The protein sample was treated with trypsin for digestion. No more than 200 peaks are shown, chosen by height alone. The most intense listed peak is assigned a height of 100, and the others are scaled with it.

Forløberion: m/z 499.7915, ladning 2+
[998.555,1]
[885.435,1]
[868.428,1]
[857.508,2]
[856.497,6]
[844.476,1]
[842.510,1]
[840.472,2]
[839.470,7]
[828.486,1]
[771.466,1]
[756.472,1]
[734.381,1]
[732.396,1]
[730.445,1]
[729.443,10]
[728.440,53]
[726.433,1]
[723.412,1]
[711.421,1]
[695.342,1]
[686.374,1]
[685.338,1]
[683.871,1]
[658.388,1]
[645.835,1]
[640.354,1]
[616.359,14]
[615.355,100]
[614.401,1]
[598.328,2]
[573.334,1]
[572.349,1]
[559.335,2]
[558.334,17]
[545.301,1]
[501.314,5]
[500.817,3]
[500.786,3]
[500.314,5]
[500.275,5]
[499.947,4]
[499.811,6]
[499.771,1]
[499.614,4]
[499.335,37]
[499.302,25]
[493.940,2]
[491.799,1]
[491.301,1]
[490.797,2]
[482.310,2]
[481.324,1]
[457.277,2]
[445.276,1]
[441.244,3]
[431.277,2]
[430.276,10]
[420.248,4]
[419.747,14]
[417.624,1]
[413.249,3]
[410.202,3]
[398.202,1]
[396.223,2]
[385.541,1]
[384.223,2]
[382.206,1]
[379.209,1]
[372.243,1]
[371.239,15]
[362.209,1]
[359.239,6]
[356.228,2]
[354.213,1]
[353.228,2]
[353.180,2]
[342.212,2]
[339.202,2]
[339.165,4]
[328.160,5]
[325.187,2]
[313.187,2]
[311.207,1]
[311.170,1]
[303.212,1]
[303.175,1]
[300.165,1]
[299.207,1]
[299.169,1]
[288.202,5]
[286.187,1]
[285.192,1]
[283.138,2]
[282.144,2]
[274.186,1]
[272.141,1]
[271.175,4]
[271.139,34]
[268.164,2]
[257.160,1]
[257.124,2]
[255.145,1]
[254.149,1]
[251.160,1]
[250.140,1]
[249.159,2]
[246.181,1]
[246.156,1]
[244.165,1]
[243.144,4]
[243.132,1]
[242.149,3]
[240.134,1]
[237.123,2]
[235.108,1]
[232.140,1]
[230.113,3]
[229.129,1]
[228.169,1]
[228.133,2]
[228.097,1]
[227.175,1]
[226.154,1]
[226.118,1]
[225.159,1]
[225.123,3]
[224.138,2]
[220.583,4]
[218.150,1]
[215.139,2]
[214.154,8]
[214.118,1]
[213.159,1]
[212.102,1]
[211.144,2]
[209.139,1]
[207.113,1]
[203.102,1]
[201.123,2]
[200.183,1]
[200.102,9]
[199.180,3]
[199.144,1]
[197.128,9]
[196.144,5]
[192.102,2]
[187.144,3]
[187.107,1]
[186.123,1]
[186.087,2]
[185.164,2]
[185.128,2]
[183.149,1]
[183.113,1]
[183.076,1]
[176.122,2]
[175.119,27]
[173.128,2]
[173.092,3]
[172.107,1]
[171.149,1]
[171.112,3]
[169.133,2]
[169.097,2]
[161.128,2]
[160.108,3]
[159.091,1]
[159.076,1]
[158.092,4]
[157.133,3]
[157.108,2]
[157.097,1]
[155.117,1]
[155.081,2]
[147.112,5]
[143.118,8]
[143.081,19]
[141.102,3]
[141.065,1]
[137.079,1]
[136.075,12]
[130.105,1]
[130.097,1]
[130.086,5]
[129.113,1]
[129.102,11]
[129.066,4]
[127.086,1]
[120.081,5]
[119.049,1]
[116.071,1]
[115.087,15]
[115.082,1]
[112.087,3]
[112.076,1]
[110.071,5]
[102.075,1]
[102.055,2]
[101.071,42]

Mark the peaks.
175.12  y(1) +R
288.20  y(2) +I
359.24  y(3) +A
430.28  y(4) +A
251.16  y(5)^2 +A
558.33  y(6) +G
615.36  y(7) +G
728.44  y(8) +I
856.50  y(9) +Q
143.08  b(2) +AA
271.14  b(3) +Q
384.22  b(4) +I
441.24  b(5) +G
157.11  y(1)-H2O
158.09  y(1)-NH3
271.18  y(2)-NH3
342.21  y(3)-NH3
413.25  y(4)-NH3
598.33  y(7)-NH3
839.47  y(9)-NH3
115.09  a(2)
243.14  a(3)
356.23  a(4)
129.07  GA internal
143.12  IG-CO internal
157.13  AI-CO internal
171.11  IG internal
172.11  AQ-CO internal
185.13  AI internal
186.09  GGA internal
200.10  AQ internal
214.12  AAA internal
214.15  QI-CO internal
228.13  IGG internal
242.15  QI internal
257.12  GGAA internal
299.17  QIG internal
313.19  AQI internal
101.07  immonium Q
112.09  immonium R-NH3
129.11  immonium R
102.08  immonium Q M+1
176.12  y(1) M+1
272.14  b(3) M+1
431.28  y(4) M+1
559.34  y(6) M+1
616.36  y(7) M+1
729.44  y(8) M+1
730.45  y(8) M+2
840.47  y(9)-NH3 M+1
857.51  y(9) M+1

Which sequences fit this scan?
AAQIGGAAAIR, 99%

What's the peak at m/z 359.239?
You are looking at y(3) at m/z 359.239, which corresponds to the last 3 residues (AIR), charge 1+.

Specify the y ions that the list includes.
y1, y2, y3, y4, y5, y6, y7, y8 and y9.

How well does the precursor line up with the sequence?
The error is +1.6 ppm relative to the theoretical m/z of 499.7907.